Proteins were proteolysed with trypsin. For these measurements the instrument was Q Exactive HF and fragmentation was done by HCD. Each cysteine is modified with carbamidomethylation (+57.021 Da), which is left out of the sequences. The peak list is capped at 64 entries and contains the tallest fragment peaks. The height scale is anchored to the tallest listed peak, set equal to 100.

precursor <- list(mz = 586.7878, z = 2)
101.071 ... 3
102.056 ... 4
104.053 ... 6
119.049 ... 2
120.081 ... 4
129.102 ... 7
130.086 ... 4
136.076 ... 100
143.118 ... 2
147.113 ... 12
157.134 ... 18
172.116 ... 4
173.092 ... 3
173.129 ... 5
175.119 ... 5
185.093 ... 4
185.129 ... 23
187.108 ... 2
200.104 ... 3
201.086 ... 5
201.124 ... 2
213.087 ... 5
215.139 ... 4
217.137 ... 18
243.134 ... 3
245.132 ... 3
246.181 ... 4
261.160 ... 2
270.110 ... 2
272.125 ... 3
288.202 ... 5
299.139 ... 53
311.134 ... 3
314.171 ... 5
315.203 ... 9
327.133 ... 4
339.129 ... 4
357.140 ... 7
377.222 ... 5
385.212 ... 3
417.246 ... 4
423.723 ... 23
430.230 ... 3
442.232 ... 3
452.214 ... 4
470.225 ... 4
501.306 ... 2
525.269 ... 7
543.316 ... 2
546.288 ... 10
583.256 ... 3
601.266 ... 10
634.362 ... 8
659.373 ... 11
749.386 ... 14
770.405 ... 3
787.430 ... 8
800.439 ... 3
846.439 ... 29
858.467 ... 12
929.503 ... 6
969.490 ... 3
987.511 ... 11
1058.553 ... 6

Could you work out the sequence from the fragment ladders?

The neutral mass is 1171.561 Da for the 2+ precursor at m/z 586.7878.

Start at 19.018 (water plus a proton) and follow the y series from the C-terminus:
y1 147.113: +128.095 = K
y2 246.181: +99.068 = V
y3 377.222: +131.041 = M
y 634.362: +257.140 = tentatively E + K, or R + T, order unknown
y 749.386: +115.024 = D
y 846.439: +97.053 = P
Interval from the last y ion to the full peptide (MH+): 326.13 = perhaps Y + Y

The steps fix [326.13]PD[257.140]MVK, where a mass stands for residues that they leave open.

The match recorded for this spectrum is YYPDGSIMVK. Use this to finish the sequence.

326.13 Da is YY, whose residues add up to 326.127.
257.140 Da is GSI, whose residues add up to 257.138.
The whole peptide comes to 1171.558 Da, against 1171.561 measured.

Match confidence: 0.99
Fragment assignments: 104.053 [imm(M)] | 129.102 [y1-H2O] | 130.086 [y1-NH3] | 136.076 [imm(Y)] | 147.113 [y1] | 173.129 [int SI-CO] | 185.093 [int PD-CO] | 201.124 [int SI] | 213.087 [int PD] | 217.137 [int IM-CO] | 245.132 [int IM] | 246.181 [y2] | 270.110 [int PDG] | 299.139 [a2] | 327.133 [b2] | 357.140 [int PDGS] | 377.222 [y3] | 423.723 [y8^2+] | 470.225 [int PDGSI] | 601.266 [int PDGSIM] | 634.362 [y6] | 749.386 [y7] | 846.439 [y8]